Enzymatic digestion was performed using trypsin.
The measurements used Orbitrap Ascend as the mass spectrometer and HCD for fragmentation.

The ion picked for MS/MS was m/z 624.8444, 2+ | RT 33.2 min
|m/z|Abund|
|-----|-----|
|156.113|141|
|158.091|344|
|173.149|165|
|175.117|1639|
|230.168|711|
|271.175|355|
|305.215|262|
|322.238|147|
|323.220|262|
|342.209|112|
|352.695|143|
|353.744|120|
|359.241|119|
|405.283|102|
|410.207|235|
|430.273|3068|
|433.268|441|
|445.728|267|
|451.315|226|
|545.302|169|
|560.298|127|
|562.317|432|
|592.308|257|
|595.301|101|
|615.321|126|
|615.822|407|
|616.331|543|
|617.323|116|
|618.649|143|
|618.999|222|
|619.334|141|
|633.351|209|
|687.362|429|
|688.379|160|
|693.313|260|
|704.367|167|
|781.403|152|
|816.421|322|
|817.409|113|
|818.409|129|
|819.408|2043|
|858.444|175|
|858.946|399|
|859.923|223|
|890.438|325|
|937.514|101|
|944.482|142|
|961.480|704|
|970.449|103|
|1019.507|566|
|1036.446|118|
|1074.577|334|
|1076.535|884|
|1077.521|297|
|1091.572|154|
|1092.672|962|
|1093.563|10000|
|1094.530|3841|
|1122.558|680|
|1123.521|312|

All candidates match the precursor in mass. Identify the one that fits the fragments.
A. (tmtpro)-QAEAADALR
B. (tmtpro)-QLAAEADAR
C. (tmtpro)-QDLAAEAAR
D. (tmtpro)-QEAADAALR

Candidate D, (tmtpro)-QEAADAALR.

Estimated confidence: 0.99
Fragment assignments:
175.117,y_1
359.241,y_3
430.273,y_4
545.302,y_5
616.331,y_6
816.421,y_8
433.268,b_1
562.317,b_2
633.351,b_3
819.408,b_5
890.438,b_6
961.480,b_7
1074.577,b_8
158.091,y_1-NH3
271.175,y_2-NH3
342.209,y_3-NH3
687.362,b_4-NH3
944.482,b_7-NH3
405.283,a_1